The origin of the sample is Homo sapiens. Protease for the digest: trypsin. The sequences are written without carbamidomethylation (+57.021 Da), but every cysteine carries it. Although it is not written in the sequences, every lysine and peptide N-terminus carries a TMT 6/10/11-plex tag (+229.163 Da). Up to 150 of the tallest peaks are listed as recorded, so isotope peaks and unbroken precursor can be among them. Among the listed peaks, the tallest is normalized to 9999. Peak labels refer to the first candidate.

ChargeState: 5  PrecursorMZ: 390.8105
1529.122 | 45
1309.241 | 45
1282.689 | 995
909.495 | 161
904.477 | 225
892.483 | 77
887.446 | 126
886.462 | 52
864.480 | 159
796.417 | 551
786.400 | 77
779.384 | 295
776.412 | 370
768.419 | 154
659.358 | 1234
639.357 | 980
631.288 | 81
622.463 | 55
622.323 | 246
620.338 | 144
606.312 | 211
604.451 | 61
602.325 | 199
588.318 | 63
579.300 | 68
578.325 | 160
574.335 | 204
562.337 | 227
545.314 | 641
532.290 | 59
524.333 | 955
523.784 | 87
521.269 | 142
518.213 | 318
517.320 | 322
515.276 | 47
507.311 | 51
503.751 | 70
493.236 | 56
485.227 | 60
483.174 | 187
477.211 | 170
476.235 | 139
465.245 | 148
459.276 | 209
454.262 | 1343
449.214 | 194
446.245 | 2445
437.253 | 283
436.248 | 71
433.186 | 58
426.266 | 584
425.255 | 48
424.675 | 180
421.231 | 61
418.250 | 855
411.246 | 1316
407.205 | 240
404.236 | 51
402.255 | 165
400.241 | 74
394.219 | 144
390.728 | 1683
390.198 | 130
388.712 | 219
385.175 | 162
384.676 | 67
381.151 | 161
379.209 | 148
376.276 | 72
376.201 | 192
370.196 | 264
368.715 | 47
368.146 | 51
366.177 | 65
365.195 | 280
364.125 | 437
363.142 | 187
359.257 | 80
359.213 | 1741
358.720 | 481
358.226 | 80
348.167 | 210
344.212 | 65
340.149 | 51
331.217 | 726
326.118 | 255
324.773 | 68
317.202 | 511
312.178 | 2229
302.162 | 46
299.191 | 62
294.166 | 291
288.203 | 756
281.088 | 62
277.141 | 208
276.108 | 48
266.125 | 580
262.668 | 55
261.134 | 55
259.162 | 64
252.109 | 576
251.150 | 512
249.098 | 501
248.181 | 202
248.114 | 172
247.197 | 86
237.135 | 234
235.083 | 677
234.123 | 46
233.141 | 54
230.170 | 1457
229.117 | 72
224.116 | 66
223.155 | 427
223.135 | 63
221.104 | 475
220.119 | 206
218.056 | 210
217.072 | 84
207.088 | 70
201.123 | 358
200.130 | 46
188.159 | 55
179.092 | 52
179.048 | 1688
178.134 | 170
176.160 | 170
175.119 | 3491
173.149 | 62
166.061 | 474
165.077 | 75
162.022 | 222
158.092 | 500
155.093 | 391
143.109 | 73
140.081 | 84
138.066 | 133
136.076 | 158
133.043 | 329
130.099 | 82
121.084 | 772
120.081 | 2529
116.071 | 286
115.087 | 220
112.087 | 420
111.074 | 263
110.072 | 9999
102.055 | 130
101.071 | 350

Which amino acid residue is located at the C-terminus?
Arginine, i.e. R.

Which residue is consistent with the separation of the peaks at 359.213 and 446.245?
A gap of 87.032 fits serine (S), residue mass 87.032.

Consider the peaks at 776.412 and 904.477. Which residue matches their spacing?
With a residue mass of 128.059, glutamine (Q) matches the gap of 128.065.

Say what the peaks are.
y1 (175.119) | y2 (312.178) | y3 (411.246) | y4 (524.333) | y4 2+ (262.668) | y5 (639.357) | y6 (776.412) | y6 2+ (388.712) | y7 (904.477) | y7 3+ (302.162) | y8 2+ (521.269) | b1 (359.213) | b2 (446.245) | b3 (545.314) | b4 (659.358) | b5 (796.417) | b6 (909.495) | b7 2+ (523.784) | b10 3+ (476.235) | y1-NH3 (158.092) | y2-H2O (294.166) | y3-NH3 (394.219) | y4-NH3 (507.311) | y5-NH3 (622.323) | y7-H2O (886.462) | y7-NH3 (887.446) | b5-NH3 (779.384) | b6-NH3 (892.483) | b7-NH3 2+ (515.276) | b8-NH3 2+ (579.300) | a1 (331.217) | a2 (418.250) | a3 (517.320) | a5 (768.419) | int DI-CO (201.123) | int HI-CO (223.155) | int NH-CO (224.116) | int DI (229.117) | int VH (237.135) | int HI (251.150) | int NH (252.109) | int HQ (266.125) | int NHI (365.195) | int HDI (366.177) | int IHQ (379.209) | int QHD (381.151) | int HDIV (465.245) | int HQHD (518.213) | imm(Q) (101.071) | imm(E) (102.055) | imm(H) (110.072) | imm(R-NH3) (112.087) | whole tag (230.170) | imm(H) isotope (111.074)

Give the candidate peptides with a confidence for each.
ESVNHIHQHDIVHR
Probability: 99%

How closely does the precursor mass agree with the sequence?
The computed m/z is 390.8109; the error is therefore -1.1 ppm.

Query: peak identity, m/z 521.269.
The peak at m/z 521.269 is the ion y8 2+, which here means the last 8 residues (HQHDIVHR), charge 2+.

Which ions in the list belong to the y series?
y1, y2, y3, y4, y5, y6, y7 and y8.